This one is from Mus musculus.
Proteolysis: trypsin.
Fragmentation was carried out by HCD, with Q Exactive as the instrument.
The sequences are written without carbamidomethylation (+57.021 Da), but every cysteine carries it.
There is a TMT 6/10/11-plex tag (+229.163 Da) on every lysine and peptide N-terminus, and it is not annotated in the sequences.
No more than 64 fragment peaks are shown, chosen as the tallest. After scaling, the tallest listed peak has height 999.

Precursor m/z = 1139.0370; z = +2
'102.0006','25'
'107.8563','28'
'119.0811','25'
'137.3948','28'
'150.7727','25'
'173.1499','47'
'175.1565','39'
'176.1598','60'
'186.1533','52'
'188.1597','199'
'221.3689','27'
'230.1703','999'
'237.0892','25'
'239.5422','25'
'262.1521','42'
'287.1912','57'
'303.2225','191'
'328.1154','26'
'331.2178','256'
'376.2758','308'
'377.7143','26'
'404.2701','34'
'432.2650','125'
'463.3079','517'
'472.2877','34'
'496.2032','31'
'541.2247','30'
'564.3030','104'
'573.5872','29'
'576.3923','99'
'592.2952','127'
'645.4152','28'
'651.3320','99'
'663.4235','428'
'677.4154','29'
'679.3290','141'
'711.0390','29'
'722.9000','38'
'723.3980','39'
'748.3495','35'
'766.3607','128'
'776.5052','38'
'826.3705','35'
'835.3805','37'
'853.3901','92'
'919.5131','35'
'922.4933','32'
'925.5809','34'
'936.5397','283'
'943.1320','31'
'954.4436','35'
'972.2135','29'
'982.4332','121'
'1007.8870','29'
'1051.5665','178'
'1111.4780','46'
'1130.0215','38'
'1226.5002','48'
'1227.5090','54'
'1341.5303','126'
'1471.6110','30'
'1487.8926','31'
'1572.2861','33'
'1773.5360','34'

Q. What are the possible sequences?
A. TTCSSSEEDDCISLSK (confidence 99%)

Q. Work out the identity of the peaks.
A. 376.28 -> y1, 463.31 -> y2, 576.39 -> y3, 663.42 -> y4, 776.51 -> y5, 936.54 -> y6, 1051.57 -> y7, 331.22 -> b1, 432.27 -> b2, 592.30 -> b3, 679.33 -> b4, 766.36 -> b5, 853.39 -> b6, 982.43 -> b7, 1111.48 -> b8, 1226.50 -> b9, 1341.53 -> b10, 645.42 -> y4-H2O, 919.51 -> y6-NH3, 748.35 -> b5-H2O, 835.38 -> b6-H2O, 303.22 -> a1, 404.27 -> a2, 564.30 -> a3, 651.33 -> a4, 954.44 -> a7, 1130.02 -> precursor-H2O^2, 230.17 -> tag ion, 1227.51 -> b9 iso1

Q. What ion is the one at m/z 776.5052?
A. m/z 776.5052 is labelled y5, which refers to the last 5 residues (ISLSK), charge 1+.

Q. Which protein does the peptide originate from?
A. Mitochondrial fission regulator 1-like (Mtfr1l, Q9CWE0), residues 217 to 232.

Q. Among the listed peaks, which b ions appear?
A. b1, b2, b3, b4, b5, b6, b7, b8, b9 and b10.

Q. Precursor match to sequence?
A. From the calculated m/z, 1139.0350, an error of +1.8 ppm follows.